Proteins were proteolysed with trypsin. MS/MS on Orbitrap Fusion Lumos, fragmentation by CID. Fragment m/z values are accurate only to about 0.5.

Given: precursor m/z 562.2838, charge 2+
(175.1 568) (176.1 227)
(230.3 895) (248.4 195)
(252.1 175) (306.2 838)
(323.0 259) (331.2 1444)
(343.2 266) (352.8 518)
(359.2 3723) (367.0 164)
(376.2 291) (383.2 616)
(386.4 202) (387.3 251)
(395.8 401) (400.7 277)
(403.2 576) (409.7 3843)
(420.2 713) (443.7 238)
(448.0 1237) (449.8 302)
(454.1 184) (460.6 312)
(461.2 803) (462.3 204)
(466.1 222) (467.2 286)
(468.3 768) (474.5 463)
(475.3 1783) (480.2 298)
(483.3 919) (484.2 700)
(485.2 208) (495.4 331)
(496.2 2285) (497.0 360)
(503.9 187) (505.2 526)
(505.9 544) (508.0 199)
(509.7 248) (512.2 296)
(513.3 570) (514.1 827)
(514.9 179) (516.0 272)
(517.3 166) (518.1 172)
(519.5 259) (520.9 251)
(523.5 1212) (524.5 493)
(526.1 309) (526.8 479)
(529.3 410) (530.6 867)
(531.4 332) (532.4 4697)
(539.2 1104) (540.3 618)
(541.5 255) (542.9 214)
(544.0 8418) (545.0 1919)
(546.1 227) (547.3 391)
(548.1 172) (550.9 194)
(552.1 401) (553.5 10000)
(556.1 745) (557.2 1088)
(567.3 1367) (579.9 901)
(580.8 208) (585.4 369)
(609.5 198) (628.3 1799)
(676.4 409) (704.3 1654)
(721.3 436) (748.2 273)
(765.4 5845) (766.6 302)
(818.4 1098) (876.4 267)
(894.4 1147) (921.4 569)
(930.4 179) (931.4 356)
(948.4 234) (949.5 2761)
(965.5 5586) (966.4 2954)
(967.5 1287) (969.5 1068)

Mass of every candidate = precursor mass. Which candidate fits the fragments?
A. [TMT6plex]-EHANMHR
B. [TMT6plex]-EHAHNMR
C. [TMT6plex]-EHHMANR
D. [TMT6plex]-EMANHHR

B, that is, [TMT6plex]-EHAHNMR.

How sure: secure, 99%
Peak labels: 175.1 is y1 | 306.2 is y2 | 420.2 is y3 | 557.2 is y4 | 628.3 is y5 | 765.4 is y6 | 359.2 is b1 | 496.2 is b2 | 567.3 is b3 | 704.3 is b4 | 818.4 is b5 | 409.7 is b5++ | 949.5 is b6 | 475.3 is b6++ | 403.2 is y3-NH3 | 931.4 is b6-H2O | 331.2 is a1 | 468.3 is a2 | 921.4 is a6 | 539.2 is y4-H2O or a3 | 553.5 is precursor-H2O++